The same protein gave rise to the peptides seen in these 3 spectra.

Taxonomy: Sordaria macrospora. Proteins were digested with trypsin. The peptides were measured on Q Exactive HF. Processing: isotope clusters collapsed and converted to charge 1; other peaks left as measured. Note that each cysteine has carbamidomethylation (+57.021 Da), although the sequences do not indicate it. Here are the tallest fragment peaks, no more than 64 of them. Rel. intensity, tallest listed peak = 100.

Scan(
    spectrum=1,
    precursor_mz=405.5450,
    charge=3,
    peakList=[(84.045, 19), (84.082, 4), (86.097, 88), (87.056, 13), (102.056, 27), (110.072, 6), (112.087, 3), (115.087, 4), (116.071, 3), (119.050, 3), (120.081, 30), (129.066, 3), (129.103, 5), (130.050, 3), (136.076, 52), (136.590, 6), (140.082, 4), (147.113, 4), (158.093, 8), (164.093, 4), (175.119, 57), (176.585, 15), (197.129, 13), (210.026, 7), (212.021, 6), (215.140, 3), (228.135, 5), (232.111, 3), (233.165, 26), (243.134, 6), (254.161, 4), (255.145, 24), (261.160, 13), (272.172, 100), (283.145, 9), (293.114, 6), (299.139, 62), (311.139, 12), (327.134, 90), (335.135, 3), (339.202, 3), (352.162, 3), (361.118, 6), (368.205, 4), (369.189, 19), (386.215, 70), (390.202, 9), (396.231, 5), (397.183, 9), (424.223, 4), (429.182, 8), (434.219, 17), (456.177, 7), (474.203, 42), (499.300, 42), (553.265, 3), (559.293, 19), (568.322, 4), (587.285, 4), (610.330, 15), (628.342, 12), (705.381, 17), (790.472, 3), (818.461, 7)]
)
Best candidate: YYFIEINPR - 0.99
Fragment assignments: 272.17 = y2, 327.13 = b2, 86.10 = immonium L/I, 386.22 = y3, 299.14 = a2, 175.12 = y1, 136.08 = immonium Y, 474.20 = b3, 499.30 = y4, 120.08 = immonium F, 102.06 = immonium E, 233.17 = internal FI-CO, 255.15 = y2-NH3, 559.29 = a4, 84.05 = immonium E-H2O, 369.19 = y3-NH3, 610.33 = y5-H2O, 261.16 = internal FI, 87.06 = immonium N, 311.14 = internal YF, 628.34 = y5, 390.20 = internal FIE, 283.15 = internal YF-CO, 158.09 = y1-NH3, 243.13 = internal IE, 136.59 = y2²⁺, 228.14 = internal IN, 587.29 = b4, 368.21 = y3-H2O, 254.16 = y2-H2O, 424.22 = internal YFI, 112.09 = immonium R-NH3, 553.27 = internal YFIE, 215.14 = internal IE-CO

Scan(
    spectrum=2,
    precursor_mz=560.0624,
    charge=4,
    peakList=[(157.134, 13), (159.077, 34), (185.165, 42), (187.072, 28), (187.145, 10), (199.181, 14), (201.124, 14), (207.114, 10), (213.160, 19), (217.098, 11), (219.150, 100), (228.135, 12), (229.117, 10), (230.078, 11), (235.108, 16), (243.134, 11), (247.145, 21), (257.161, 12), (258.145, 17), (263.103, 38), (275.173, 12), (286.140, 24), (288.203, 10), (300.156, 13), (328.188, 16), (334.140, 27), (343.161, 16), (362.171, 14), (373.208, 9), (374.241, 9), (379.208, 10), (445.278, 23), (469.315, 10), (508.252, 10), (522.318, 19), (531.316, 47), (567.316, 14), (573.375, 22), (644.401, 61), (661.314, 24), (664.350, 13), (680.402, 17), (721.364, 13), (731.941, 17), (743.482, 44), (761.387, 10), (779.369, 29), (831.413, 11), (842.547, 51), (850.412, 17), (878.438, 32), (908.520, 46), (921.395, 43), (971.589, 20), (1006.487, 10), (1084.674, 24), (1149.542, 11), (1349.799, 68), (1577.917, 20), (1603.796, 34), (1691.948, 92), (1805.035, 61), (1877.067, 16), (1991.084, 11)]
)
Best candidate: VFDALNDIHQLEVGIKAVQK - 0.99
Fragment assignments: 219.15 = a2, 1691.95 = y15, 1349.80 = y12, 1805.04 = y16, 842.55 = y8, 743.48 = y7, 263.10 = internal FD, 159.08 = internal DA-CO, 187.07 = internal DA, 334.14 = internal FDA, 1084.67 = y10, 286.14 = internal EVG, 445.28 = y4, 573.38 = y5, 247.15 = b2, 1577.92 = y14, 971.59 = y9, 731.94 = y13²⁺, 258.15 = y2-NH3, 235.11 = internal FD-CO, 343.16 = internal LND, 201.12 = internal DI-CO, 362.17 = b3, 300.16 = internal DAL, 257.16 = y2-H2O, 275.17 = y2, 228.14 = internal LN, 243.13 = internal LE, 230.08 = internal ND, 1991.08 = y18, 229.12 = internal DI, 379.21 = internal IHQ, 508.25 = internal HQLE, 374.24 = y3

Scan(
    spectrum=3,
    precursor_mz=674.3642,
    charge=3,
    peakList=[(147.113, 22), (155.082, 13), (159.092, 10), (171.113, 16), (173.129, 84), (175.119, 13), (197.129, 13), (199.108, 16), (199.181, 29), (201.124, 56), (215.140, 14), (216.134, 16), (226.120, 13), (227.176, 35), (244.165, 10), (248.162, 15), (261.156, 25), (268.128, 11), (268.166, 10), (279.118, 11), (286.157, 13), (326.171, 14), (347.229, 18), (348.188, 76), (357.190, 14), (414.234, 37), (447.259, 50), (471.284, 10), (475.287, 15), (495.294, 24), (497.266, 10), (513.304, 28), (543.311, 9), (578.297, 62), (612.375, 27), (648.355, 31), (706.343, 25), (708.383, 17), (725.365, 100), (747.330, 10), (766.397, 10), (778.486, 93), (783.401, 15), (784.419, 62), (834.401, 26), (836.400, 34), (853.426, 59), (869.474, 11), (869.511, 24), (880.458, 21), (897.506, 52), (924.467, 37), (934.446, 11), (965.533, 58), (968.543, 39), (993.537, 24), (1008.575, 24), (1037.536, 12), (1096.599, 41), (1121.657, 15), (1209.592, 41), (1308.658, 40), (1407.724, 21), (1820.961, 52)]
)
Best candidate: VTPTSKVVGDLAQFMVSNK - 0.99
Fragment assignments: 725.37 = y6, 173.13 = a2, 348.19 = y3, 578.30 = y5, 853.43 = y7, 201.12 = b2, 1820.96 = y17, 447.26 = y4, 1209.59 = y11, 1308.66 = y12, 414.23 = internal PTSK, 924.47 = y8, 836.40 = y7-NH3, 513.30 = internal PTSKV, 612.38 = internal PTSKVV, 261.16 = y2, 869.51 = b9, 147.11 = y1, 1407.72 = y13, 216.13 = internal SK, 199.11 = internal TP, 171.11 = internal TP-CO, 1037.54 = y9, 279.12 = internal FM

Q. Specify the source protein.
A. Pyruvate carboxylase (SMACR_05967, A0A8S8ZUM7).

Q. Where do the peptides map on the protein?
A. YYFIEINPR (307-315), VFDALNDIHQLEVGIKAVQK (649-668), VTPTSKVVGDLAQFMVSNK (877-895).

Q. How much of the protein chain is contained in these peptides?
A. Residues covered: 48; residues in the protein: 1153; coverage: 4%.